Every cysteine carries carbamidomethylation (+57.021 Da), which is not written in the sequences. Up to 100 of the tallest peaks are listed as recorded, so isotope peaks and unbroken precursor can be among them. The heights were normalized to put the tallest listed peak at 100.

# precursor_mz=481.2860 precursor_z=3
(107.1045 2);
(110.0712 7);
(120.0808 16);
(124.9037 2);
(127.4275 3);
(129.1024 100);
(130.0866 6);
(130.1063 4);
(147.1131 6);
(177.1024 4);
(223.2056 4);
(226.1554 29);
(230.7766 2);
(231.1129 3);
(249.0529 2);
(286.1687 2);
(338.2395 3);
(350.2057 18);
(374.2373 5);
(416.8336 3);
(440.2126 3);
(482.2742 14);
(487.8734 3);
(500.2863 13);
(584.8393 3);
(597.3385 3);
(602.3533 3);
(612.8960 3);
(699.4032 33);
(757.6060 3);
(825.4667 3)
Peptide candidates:
1. EFKLPKPDINLK	probable
Modified residues: none
Formula: C68H112N16O18
Precursor error: +1.5 ppm
Share of listed intensity explained: 69%
Bond coverage: 4 of 11
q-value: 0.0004
Measured neutral mass: 1440.836 Da
Residues whose order the peaks leave open: E1-K6, D8-I9, N10-L11
Fragment assignments: 120.0808 -> immonium F | 129.1024 -> y1-H2O | 130.0866 -> y1-NH3 | 130.1063 -> y1-H2O iso1 | 147.1131 -> y1 | 350.2057 -> y6++ | 374.2373 -> y3 | 440.2126 -> int(PDIN) | 500.2863 -> b4-H2O | 597.3385 -> b5-H2O | 602.3533 -> y5 | 699.4032 -> y6

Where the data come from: Sample origin: Nitrososphaera viennensis EN76. The sample: strain: EN76; material: cells; treatment: copper limitation (TETA chelator); time: 13 days; extract: TRIzol protein extract. The digestion used trypsin. Measurements were performed with Q Exactive Plus as the instrument. Multiply charged fragments may be listed at their singly charged m/z, since the data were charge-deconvoluted.